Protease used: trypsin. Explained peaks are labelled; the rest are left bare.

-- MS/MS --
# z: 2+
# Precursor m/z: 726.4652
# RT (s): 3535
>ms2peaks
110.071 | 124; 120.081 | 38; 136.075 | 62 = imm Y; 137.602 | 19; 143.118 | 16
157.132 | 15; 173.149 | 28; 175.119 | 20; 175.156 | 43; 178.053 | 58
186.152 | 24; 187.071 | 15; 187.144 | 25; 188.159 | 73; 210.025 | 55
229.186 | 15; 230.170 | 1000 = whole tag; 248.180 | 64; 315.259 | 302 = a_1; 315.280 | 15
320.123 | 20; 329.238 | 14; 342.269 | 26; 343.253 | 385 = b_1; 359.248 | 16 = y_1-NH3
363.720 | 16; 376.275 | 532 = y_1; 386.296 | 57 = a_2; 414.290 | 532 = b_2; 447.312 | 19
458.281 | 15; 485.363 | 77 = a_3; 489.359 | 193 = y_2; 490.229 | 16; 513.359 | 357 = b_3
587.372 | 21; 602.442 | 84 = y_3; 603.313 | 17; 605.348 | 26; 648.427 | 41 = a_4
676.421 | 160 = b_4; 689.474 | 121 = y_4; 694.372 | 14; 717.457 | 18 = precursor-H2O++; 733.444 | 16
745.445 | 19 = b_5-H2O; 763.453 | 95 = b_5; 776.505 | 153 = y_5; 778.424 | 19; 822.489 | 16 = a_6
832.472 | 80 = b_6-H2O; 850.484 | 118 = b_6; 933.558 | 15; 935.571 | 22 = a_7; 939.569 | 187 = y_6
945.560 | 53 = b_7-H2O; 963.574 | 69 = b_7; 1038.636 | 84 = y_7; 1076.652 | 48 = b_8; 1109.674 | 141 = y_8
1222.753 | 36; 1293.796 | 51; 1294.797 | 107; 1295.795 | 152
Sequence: [+229.1629]-IAVYSSLIK[+229.1629]
Estimated confidence: 99%
Formula: C63[13C]8H120N12[15N]2O17
Calculated monoisotopic mass: 1450.9165 Da
Intensity explained: 80%
Backbone bonds with an ion: 8 of 8
Residues whose order the peaks leave open: none